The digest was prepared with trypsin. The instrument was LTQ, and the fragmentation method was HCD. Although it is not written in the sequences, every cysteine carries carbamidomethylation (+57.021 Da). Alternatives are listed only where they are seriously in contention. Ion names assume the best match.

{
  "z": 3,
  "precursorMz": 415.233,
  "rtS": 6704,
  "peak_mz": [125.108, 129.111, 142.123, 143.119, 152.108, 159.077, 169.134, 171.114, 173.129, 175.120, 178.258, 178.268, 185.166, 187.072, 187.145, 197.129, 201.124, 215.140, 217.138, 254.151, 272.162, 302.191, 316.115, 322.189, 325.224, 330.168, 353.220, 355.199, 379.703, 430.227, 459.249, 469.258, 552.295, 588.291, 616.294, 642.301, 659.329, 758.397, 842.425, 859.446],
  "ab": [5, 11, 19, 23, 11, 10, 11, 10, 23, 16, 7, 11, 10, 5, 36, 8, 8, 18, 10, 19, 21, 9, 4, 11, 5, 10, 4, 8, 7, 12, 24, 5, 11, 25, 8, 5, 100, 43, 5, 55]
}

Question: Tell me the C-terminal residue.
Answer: Arginine (R)

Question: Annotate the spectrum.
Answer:
mz,ion
175.120,y1 +R
322.189,y2 +F
459.249,y3 +H
588.291,y4 +E
659.329,y5 +A
330.168,y5(2+)
758.397,y6 +V
379.703,y6(2+)
859.446,y7 +T
430.227,y7(2+)
215.140,b2 +LT
272.162,b3 +G
642.301,y5-NH3
842.425,y7-NH3
197.129,b2-H2O
254.151,b3-H2O
187.145,a2
143.119,internal GL-CO
159.077,internal TG
171.114,internal GL
173.129,internal TV-CO
201.124,internal TV

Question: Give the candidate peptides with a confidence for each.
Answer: LTGLTVAEHFR
Estimated probability: 0.99

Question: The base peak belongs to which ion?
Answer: The m/z 659.329 peak is y5, meaning the last 5 residues (AEHFR), charge 1+.